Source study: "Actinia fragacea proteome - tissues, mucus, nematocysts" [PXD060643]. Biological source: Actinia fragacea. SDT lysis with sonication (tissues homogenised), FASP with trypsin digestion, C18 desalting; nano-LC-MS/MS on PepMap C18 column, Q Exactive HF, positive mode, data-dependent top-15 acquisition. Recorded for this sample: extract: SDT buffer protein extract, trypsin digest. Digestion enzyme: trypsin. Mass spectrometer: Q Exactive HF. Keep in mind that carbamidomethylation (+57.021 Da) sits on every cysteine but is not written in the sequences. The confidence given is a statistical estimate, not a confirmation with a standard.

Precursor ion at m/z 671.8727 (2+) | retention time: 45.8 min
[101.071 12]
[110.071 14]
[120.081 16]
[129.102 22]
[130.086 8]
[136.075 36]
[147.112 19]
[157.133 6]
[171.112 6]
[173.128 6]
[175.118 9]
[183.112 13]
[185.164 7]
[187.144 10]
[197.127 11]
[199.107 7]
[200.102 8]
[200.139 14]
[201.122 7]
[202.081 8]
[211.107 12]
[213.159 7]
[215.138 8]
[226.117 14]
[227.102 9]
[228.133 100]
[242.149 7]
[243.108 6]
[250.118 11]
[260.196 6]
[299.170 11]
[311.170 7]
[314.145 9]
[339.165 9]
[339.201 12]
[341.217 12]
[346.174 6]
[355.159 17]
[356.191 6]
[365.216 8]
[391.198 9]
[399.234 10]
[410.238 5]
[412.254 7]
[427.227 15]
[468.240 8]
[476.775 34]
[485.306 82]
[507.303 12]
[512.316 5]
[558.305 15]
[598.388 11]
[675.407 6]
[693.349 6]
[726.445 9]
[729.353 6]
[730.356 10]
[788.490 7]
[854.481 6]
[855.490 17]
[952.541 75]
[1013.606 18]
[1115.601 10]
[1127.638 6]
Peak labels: y1 (147.112), y2 (260.196), y5 (485.306), y6 (598.388), y7 (726.445), y8 (855.490), y9 (952.541), y9++ (476.775), y10 (1115.601), y10++ (558.305), b2 (228.133), b3 (391.198), y1-H2O (129.102), y1-NH3 (130.086), b2-NH3 (211.107), a2 (200.139), int PE-CO (199.107), int PGA (226.117), int PE (227.102), int QI (242.149), int QIP (339.201), int PEQ (355.159), int PEQI (468.240), Q immonium (101.071), Y immonium (136.075)
Possible identities: {"LNYPEQIPGALK": "confident"}
Chemical formula: C62H99N15O18
Calculated mass: 1341.7293 Da
Error: +1.2 ppm
Share of listed intensity explained: 62%
Bonds covered: 8 of 11
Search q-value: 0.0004
Peptide ends: one end was not made by the enzyme